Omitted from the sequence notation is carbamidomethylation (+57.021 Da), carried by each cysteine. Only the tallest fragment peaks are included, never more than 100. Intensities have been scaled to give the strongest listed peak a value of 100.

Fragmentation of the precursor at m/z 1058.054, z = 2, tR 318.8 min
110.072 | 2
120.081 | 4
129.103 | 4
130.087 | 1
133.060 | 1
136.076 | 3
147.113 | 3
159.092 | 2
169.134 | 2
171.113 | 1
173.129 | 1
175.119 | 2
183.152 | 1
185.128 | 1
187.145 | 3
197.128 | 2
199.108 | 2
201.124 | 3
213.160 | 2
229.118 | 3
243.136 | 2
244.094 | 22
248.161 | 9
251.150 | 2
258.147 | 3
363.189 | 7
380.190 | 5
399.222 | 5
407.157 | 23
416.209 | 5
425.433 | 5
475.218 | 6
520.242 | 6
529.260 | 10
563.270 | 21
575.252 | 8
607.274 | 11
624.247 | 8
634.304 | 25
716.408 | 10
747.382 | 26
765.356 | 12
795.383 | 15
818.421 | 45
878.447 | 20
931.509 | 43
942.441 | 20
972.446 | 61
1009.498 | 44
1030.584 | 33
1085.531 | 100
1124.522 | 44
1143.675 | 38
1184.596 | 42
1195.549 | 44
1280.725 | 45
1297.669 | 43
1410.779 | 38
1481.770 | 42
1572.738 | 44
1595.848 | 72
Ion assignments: {"y1": 147.113, "y2": 248.161, "y3": 363.189, "y5": 563.270, "y6": 634.304, "y7": 747.382, "y8": 818.421, "y9": 931.509, "y10": 1030.584, "y11": 1143.675, "y12": 1280.725, "b2": 244.094, "b3": 407.157, "b4": 520.242, "b5": 607.274, "b8": 972.446, "b9": 1085.531, "b10": 1184.596, "b11": 1297.669, "y1-H2O": 129.103, "y1-NH3": 130.087, "int. LS-CO": 173.129, "int. LA": 185.128, "int. LS": 201.124, "int. LV": 213.160, "int. VE": 229.118, "int. HL": 251.150, "imm(H)": 110.072, "imm(Y)": 136.076}
Peptide: DQYLSVEHLVLALAAEDTK (confident, 99%)
Modifications: none
Chemical formula: C94H151N23O32
Calculated mass: 2114.0895 Da
Neutral mass: 2114.093 Da
Order taken from the database: D1-Q2, V6-E7, A15-E16
Likely co-fragmented peptide: AGTLSITEFADMLSGNAGGFR, charge 2, m/z 1058.02; its peaks: y1 175.119, y9 878.447, y10 1009.498, y11 1124.522, y12 1195.549

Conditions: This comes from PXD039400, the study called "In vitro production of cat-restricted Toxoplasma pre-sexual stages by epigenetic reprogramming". The study's record names Homo sapiens and Toxoplasma gondii RH. Experimental condition: strain: RH AP2XII-1 mAID / AP2XI-2 mAID; material: infected human foreskin fibroblast cells; genotype: AP2XII-1 and AP2XI-2 conditional double knockdown (auxin-inducible degron); treatment: indole-3-acetic acid (AP2 depletion); time: 48 h; medium: DMEM with 10% fetal bovine serum. enzyme=trypsin. Tandem mass spectra were obtained on Q Exactive HF.